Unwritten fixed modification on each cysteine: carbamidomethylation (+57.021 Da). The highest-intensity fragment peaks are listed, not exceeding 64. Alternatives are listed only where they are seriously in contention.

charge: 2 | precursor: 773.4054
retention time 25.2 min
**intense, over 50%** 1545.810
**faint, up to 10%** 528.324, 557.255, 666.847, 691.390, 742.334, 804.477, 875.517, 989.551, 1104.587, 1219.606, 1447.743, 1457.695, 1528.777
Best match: VNIDDNALYRQPK, confident, 99%
Formula: C67H108N20O22 | Precursor mass error: +1.0 ppm | Intensity explained: 92% | Backbone bonds with an ion: 8 of 12 | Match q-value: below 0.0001 | From protein: Succinate--CoA ligase [ADP-forming] subunit beta (sucC, A5FHX8) | Location: 225-237 | Protein's organism: Flavobacterium johnsoniae | Measured neutral mass: 1544.796 Da | Order taken from the database: V1-N2, R10-K13
What each peak is: y4 (528.324), b5 (557.255), y11²⁺ (666.847), y5 (691.390), b7 (742.334), y6 (804.477), y7 (875.517), y8 (989.551), y9 (1104.587), y10 (1219.606), p (1545.810)

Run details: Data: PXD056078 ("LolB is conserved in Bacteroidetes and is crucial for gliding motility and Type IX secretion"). Biological source: Flavobacterium johnsoniae. Proteins were proteolysed with trypsin. Analysis was carried out on timsTOF Pro.